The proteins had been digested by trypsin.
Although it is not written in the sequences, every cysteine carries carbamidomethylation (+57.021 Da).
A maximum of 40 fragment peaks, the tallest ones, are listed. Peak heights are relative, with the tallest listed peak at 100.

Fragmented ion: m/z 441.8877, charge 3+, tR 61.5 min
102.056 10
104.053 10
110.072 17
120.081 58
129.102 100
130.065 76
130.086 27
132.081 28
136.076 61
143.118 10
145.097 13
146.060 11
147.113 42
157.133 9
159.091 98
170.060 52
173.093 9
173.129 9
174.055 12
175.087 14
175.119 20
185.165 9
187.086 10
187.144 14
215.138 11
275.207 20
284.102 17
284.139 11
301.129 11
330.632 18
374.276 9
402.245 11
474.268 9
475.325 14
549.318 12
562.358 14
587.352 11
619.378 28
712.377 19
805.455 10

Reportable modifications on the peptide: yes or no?
Yes. Reportable: dioxidation on W3.

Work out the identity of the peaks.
{"147.113": "y1 +K", "275.207": "y2 +K", "374.276": "y3 +V", "475.325": "y4 +T", "562.358": "y5 +S", "619.378": "y6 +G", "805.455": "y7 +W", "301.129": "b2 +WN", "129.102": "y1-H2O", "130.086": "y1-NH3", "284.102": "b2-NH3", "159.091": "W immonium"}

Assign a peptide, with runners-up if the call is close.
WNW(+31.99)WGSTVKK
Certainty: 0.85

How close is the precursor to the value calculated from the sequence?
Calculated m/z: 441.8875; error: +0.4 ppm.

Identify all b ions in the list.
b2.